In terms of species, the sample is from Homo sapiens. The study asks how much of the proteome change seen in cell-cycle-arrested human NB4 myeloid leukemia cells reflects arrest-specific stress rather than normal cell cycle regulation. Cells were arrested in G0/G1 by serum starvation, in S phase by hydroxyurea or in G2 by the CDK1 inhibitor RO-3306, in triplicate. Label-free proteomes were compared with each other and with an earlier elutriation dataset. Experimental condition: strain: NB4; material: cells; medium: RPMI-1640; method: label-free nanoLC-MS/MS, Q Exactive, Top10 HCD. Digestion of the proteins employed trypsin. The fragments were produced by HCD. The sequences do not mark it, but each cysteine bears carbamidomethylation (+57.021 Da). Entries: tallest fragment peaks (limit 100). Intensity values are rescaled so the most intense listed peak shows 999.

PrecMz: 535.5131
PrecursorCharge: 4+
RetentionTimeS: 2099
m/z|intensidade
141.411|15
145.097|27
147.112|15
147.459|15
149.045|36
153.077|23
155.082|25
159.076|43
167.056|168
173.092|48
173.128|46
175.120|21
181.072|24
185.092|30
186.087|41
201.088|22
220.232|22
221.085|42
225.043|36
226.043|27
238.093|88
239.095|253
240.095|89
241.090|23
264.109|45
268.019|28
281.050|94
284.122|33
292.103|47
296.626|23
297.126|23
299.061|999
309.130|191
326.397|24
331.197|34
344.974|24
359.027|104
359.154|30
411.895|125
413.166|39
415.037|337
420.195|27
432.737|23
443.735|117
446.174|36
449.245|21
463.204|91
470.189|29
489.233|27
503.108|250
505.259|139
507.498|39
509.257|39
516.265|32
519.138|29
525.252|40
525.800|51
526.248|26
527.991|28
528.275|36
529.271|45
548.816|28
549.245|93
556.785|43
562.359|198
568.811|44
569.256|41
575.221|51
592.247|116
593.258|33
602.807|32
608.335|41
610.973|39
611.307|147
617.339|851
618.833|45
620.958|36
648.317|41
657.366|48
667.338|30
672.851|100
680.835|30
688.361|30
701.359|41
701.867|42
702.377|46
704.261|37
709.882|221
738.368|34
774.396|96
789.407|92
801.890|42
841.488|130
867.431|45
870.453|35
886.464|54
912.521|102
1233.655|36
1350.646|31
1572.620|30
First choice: [Carbamyl]-HGAPGEEGQPSHAALAERGPK
Certainty: very high
Modifications: carbamylation on the N-terminus; Molecular formula: C89H139N31O31; Theoretical neutral mass: 2138.0253 Da; Share of listed intensity explained: 33%; Backbone bonds with an ion: 13 of 20; From protein: Speckle targeted PIP5K1A-regulated poly(A) polymerase (TUT1, Q9H6E5); Organism: Homo sapiens; Observed mass: 2138.023 Da
Fragment ions: 617.34: y(12)++, 709.88: y(14)++, 309.13: b(3), 841.49: y(8), 411.90: y(12)+++, 592.25: b(6), 912.52: y(9), 672.85: y(13)-NH3++, 774.40: y(15)++, 463.20: b(5), 238.09: b(2), 657.37: y(6), 867.43: y(17)++, 568.81: y(11)++, 608.34: y(12)-H2O++, 701.36: y(14)-NH3++, 413.17: int PGEE, 610.97: y(18)+++, 284.12: int PGE, 470.19: int PGEEG, 181.07: b(1), 153.08: a(1), 296.63: b(6)++, 147.11: y(1)